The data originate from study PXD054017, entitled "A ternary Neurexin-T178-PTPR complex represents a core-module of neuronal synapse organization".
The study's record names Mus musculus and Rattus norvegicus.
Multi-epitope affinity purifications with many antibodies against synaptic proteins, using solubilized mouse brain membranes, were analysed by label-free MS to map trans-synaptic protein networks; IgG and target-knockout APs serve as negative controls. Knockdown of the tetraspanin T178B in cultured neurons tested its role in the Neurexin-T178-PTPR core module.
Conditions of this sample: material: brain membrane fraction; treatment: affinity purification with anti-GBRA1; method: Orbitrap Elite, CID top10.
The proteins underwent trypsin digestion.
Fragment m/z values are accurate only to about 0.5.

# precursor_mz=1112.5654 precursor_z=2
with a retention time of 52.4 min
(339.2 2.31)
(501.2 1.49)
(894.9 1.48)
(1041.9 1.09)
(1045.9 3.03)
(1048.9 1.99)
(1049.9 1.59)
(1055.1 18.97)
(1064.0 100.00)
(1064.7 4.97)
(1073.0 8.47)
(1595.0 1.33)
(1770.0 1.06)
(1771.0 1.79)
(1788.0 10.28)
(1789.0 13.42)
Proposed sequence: RLS(+79.97)PPGGSGSGVPGGGPLLPTAGR
How sure: 0.50
Other contenders: none
Observed mass: 2223.116 Da
What each peak is: [(1064.0, "precursor-H3PO4++"), (1789.0, "y21 isotope"), (1788.0, "y21"), (339.2, "b3-H3PO4"), (1771.0, "y21-NH3"), (501.2, "y5"), (1770.0, "y21-H2O")]